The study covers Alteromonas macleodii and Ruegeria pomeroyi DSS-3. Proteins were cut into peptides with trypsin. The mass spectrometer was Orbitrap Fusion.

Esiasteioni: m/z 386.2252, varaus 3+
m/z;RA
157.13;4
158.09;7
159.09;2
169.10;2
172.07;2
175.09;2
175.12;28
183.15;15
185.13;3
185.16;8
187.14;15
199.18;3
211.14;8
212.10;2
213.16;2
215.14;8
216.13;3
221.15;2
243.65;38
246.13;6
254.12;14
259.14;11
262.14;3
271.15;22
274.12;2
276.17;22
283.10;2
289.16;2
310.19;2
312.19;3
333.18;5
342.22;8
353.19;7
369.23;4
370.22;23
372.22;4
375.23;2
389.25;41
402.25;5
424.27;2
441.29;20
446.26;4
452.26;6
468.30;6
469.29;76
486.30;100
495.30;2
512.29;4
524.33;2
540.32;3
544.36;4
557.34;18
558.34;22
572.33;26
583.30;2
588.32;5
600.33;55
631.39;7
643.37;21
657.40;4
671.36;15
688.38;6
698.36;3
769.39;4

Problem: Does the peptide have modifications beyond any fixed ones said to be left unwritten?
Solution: No, there is none to report.

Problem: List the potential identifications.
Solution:
- NRVVMAPLTR: 99%

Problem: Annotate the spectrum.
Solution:
486.30: y4
469.29: b4
600.33: b5
389.25: y3
243.65: y4(2+)
175.12: y1
572.33: a5
370.22: b3
276.17: y2
271.15: b2
643.37: a6
441.29: a4
557.34: y5
671.36: b6
187.14: internal LT-28
183.15: internal PL-28
254.12: b2-17
259.14: y2-17
342.22: a3
215.14: internal LT
211.14: internal PL
353.19: b3-17
158.09: y1-17
688.38: y6
452.26: b4-17
372.22: y3-17
312.19: internal PLT
583.30: b5-17
169.10: internal AP

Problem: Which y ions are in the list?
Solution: y1, y2, y3, y4, y5 and y6.

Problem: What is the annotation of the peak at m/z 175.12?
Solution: m/z 175.12 is labelled y1, which refers to the last residue (R), charge 1+.

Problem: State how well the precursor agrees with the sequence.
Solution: Since the calculated m/z is 386.2255, the error works out to -0.8 ppm.